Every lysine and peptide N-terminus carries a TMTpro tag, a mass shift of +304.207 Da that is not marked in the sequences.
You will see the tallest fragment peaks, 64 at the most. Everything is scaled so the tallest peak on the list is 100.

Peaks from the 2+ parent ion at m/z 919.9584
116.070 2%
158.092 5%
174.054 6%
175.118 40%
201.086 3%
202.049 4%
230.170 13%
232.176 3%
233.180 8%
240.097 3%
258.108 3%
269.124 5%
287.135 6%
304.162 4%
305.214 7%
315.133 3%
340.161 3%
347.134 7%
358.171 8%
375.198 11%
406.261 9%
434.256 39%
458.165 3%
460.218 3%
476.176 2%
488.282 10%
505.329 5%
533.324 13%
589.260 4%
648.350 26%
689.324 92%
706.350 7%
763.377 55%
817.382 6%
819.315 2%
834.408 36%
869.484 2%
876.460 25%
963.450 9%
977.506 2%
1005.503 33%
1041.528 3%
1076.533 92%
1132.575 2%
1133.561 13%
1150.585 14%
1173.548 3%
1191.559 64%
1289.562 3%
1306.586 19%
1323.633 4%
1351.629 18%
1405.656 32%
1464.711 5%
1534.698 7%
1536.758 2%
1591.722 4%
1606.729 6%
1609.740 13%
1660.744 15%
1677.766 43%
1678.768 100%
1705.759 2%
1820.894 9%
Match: EVDDLEQW(diox)IAER
Probability: 90%
Modified residues: dioxidation on W8
Explained intensity: 73%
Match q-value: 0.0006
Protein match: Spectrin beta chain, non-erythrocytic 1 (Sptbn1, Q62261)
Species: Mus musculus
Precursor neutral mass: 1837.902 Da
Residues the ladder does not order: none
Fragment assignments: 175.118 y1; 304.162 y2; 375.198 y3; 488.282 y4; 706.350 y5; 834.408 y6; 963.450 y7; 1076.533 y8; 1191.559 y9; 1306.586 y10; 1405.656 y11; 434.256 b1; 533.324 b2; 648.350 b3; 763.377 b4; 876.460 b5; 1005.503 b6; 1133.561 b7; 1351.629 b8; 1464.711 b9; 158.092 y1-NH3; 287.135 y2-NH3; 358.171 y3-NH3; 689.324 y5-NH3; 817.382 y6-NH3; 1173.548 y9-H2O; 1289.562 y10-NH3; 406.261 a1; 505.329 a2; 977.506 a6; 1323.633 a8; 201.086 internal AE; 240.097 internal EQ-H2O; 258.108 internal EQ; 347.134 internal QW(diox); 458.165 internal EQW(diox)-H2O; 460.218 internal QW(diox)I; 476.176 internal EQW(diox); 589.260 internal LEQW(diox); 305.214 intact tag

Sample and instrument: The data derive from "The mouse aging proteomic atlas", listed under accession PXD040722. organism=Mus musculus. The sample: strain: C57BL/6J; genotype: wild type; mixed in run: ages 6, 15, 24 and 30 months. Proteins were subjected to digestion with trypsin. Source instrument: Orbitrap Fusion Lumos.